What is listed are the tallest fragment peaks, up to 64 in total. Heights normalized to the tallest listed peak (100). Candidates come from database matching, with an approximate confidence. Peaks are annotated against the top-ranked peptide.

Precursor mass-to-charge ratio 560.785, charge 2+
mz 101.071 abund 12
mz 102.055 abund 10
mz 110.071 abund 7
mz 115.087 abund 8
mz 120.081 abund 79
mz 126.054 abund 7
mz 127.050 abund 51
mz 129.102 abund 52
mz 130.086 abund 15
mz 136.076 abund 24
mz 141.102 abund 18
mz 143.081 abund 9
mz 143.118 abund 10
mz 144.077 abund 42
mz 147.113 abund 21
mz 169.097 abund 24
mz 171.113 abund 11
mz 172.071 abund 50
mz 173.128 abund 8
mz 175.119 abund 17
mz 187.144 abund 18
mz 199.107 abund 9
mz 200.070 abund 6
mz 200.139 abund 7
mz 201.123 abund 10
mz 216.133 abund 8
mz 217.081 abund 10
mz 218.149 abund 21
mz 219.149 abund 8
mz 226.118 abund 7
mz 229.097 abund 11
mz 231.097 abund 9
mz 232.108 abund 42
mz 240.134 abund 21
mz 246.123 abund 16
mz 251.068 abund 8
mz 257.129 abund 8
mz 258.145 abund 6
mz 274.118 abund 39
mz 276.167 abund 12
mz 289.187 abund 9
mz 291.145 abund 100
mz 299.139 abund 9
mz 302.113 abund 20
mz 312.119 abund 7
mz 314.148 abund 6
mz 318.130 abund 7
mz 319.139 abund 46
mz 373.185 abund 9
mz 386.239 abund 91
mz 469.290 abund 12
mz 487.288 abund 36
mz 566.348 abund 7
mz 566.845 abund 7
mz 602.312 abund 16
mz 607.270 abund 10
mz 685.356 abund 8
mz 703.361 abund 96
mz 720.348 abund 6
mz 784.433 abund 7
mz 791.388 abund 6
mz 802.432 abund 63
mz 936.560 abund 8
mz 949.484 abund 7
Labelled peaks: 115.087 internal AA-CO; 120.081 imm. F; 129.102 y1-H2O; 130.086 y1-NH3; 141.102 internal PA-CO; 143.081 internal AA; 144.077 a1; 147.113 y1; 169.097 internal PA; 171.113 internal TP-CO; 172.071 b1; 199.107 internal TP; 200.139 y2-H2O; 201.123 y2-NH3; 217.081 internal TD; 218.149 y2; 240.134 internal PAA; 289.187 y3; 291.145 a2; 302.113 b2-NH3; 318.130 internal TDT; 319.139 b2; 386.239 y4; 487.288 y5; 602.312 y6; 685.356 y7-H2O; 703.361 y7; 802.432 y8
Peptide: (+57.02)-NFVTDTPAAK [strong, 85%]
Calculated monoisotopic mass: 1119.5560 Da
Explained intensity: 67%
Bonds covered: 9 of 9
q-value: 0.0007

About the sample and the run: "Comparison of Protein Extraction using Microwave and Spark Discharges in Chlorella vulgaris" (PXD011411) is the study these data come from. Material from Chlorella vulgaris was analysed. The sample: material: whole cells; treatment: spark discharge; extract: pellet; time: directly processed. Digest: trypsin. How were the spectra acquired? On Q Exactive, using HCD.